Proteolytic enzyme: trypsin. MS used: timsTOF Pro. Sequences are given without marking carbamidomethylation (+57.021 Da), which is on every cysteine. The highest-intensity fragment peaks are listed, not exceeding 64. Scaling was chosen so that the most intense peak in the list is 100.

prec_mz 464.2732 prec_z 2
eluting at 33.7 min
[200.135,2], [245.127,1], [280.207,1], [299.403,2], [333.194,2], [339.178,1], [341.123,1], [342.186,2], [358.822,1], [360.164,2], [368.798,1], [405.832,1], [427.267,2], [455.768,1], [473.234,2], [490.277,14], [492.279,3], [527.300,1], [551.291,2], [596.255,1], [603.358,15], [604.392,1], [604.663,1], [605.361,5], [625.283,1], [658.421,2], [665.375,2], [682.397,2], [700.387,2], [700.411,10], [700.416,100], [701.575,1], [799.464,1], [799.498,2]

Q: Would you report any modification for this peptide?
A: No, there is none to report.

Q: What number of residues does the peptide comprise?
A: It contains 8 residues.

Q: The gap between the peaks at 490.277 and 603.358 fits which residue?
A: The interval measures 113.081 and matches leucine or isoleucine (L/I), residue mass 113.084.

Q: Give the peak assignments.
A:
y4: 490.277
y5: 603.358
y6: 700.416
y7: 799.498
b6: 682.397
b5-H2O: 551.291
b6-NH3: 665.375
p-NH3(2+): 455.768
int. PLM: 342.186

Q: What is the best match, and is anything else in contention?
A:
1) QVPLMLAR, probability 0.99

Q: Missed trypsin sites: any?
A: None present.

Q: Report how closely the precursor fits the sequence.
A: By calculation the m/z is 464.2759, which means an error of -5.7 ppm.